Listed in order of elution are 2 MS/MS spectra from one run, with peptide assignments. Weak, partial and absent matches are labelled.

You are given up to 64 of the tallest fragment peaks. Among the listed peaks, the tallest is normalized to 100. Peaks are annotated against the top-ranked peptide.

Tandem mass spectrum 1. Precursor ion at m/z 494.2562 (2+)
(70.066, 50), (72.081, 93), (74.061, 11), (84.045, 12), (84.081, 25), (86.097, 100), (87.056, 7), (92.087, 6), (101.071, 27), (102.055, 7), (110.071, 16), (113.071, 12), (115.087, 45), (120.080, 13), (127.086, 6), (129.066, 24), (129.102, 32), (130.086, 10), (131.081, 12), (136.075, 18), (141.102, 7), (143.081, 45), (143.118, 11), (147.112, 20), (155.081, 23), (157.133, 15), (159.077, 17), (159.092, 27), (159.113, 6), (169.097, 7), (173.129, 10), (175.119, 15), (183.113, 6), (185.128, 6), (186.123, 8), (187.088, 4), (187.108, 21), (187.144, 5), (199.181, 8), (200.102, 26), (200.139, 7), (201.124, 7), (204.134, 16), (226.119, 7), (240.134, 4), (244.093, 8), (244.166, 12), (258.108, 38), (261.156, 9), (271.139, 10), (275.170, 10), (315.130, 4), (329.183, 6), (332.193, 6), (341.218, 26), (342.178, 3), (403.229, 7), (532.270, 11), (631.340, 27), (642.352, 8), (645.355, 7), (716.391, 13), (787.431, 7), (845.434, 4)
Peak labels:
mz,ion
147.112,y1
204.134,y2
275.170,y3
631.340,y7
845.434,y9
143.081,b2
258.108,b3
129.102,y1-18
130.086,y1-17
186.123,y2-18
187.108,y2-17
115.087,a2
101.071,internal GA-28
129.066,internal GA
157.133,internal LA-28
185.128,internal LA
244.093,internal GAD
72.081,imm. V
84.081,imm. K-17
86.097,imm. L/I
Top hit: AADVGADLAGK, moderate, 75%; else another sequence or form, very low, 25%
Precursor neutral mass: 986.498 Da

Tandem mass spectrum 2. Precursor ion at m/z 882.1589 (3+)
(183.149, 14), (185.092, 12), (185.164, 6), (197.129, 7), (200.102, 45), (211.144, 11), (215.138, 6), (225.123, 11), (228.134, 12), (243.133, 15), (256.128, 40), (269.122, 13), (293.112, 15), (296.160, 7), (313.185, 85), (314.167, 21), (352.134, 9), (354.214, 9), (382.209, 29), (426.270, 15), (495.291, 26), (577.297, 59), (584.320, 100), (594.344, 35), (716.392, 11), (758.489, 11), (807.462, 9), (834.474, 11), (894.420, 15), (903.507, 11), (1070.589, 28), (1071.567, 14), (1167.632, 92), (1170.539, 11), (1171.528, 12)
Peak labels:
mz,ion
716.392,y6
1070.589,y10
1167.632,y11
584.320,y11^2+
200.102,b2
313.185,b3
426.270,b4
807.462,b8
296.160,b3-17
183.149,internal IP-28
211.144,internal IP
215.138,internal LE-28
225.123,internal LE-18
228.134,internal NI
243.133,internal LE
256.128,internal PGT
269.122,internal PGN
382.209,internal IPGN
495.291,internal PGNIL
Top hit: AQLIPGNILPLESMPPGTVVNQVEK, high, 90%
Elemental formula: C118H198N30O36S | Calculated mass: 2643.4306 Da | Precursor neutral mass: 2643.455 Da

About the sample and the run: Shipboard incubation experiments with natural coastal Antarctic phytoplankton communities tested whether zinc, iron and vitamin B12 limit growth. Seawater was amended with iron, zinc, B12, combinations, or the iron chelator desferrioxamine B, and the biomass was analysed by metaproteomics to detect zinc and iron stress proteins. The sample: organism: marine phytoplankton community (marine metagenome); material: seawater particulate biomass on GFF filter; setting: coastal Antarctic surface ocean, shipboard incubation; treatment: zinc. The protease used was trypsin. The measurements were made on Orbitrap Fusion.